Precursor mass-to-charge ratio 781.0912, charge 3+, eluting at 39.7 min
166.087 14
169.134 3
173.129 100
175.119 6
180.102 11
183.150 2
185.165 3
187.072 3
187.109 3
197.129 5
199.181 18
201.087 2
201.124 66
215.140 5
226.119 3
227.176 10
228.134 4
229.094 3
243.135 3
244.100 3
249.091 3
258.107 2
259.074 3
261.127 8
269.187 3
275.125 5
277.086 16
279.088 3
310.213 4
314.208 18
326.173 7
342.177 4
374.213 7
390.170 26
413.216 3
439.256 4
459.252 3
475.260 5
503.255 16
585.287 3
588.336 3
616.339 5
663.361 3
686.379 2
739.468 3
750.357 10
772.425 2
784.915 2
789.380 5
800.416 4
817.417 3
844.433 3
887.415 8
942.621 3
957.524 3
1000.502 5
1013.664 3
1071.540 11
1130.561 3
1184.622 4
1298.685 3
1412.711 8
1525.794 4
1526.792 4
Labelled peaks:
ion	m/z
y1	166.087
y7	750.357
y8	887.415
y9	1000.502
y10	1071.540
y11	1184.622
y13	1412.711
y14	1525.794
b2	201.124
b3	314.208
a2	173.129
internal-SV	187.109
internal-II-CO	199.181
internal-EL-CO	215.140
internal-II	227.176
internal-IN	228.134
internal-NN	229.094
internal-EL	243.135
internal-M(ox)E-CO	249.091
internal-M(ox)E-H2O	259.074
internal-IM(ox)	261.127
internal-HH	275.125
internal-M(ox)E	277.086
internal-INN	342.177
internal-IIM(ox)	374.213
internal-IM(ox)E	390.170
internal-NNIA	413.216
internal-IIM(ox)E	503.255
y14 13C	1526.792
Sequence: TVIIM(ox)ELINNIALHHGGFSVF, probability 0.99
Precursor error: +9.3 ppm | Share of listed intensity explained: 76% | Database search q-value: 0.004 | Species: Nitrospira moscoviensis | Neutral mass: 2340.252 Da | Specificity: one end was not made by the enzyme | Residues whose order the peaks leave open: T1-V2, I4-L7, H15-V20

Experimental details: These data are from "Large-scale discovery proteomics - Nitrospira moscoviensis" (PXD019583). Derived from Nitrospira moscoviensis. Conditions of this sample: strain: M-1; genome: NZ_CP011801.1; material: cells; medium: NOB mineral salts medium with nitrite; setting: membrane bioreactor, steady state; extract: membrane protein fraction (DDM solubilised). Proteins were proteolysed with trypsin. Which instrument? Q Exactive.